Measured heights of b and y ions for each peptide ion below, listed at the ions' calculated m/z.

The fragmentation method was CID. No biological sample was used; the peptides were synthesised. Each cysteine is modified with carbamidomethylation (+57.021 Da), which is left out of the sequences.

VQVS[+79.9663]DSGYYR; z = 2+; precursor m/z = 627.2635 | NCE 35
228.134 17 b2
323.153 1 y5++
327.203 4 b3
338.182 8 y2
464.166 5 y7++
494.201 1 b4
501.246 3 y3
513.700 5 y8++
558.267 5 y4
577.729 100 y9++
609.228 57 b5
645.299 11 y5
696.260 2 b6
760.326 3 y6
916.345 1 b8
927.324 12 y7
1026.393 22 y8
1079.408 1 b9

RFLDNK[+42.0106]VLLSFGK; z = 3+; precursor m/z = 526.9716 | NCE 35
204.134 17 y2
323.669 3 b5++
332.705 9 y6++
351.203 24 y3
382.239 12 y7++
408.722 100 b6++
417.261 2 b3
438.235 60 y4
458.256 90 b7++
467.292 4 y8++
514.798 66 b8++
532.288 1 b4
551.319 33 y5
571.340 94 b9++
581.827 1 y10++
614.856 40 b10++
646.331 9 b5
664.403 80 y6
688.390 68 b11++
716.901 10 b12++
763.471 46 y7
816.436 17 b6
915.505 7 b7
1028.589 3 b8

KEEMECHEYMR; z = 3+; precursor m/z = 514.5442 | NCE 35
175.119 2 y1
258.145 2 b2
306.159 3 y2
368.166 14 y5++
387.187 1 b3
448.181 46 y6++
469.223 19 y3
472.684 10 b7++
537.205 9 b8++
578.223 18 y8++
598.265 28 y4
618.737 4 b9++
642.744 40 y9++
647.271 10 b5
684.257 2 b10++
707.265 100 y10++
735.324 8 y5
807.301 6 b6
895.355 4 y6

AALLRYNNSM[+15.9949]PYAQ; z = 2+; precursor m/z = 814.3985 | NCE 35
369.250 2 b4
478.230 46 y4
525.351 30 b5
575.787 9 b10++
624.314 4 b11++
625.265 9 y5
630.277 2 y10++
686.819 9 y11++
688.414 17 b6
705.845 17 b12++
712.297 7 y6
741.364 59 b13++
743.361 15 y12++
778.880 11 y13++
802.457 24 b7
826.340 13 y7
916.500 11 b8
940.383 13 y8
1003.532 9 b9
1103.446 26 y9
1150.567 100 b10
1259.547 11 y10
1410.683 9 b12
1481.721 4 b13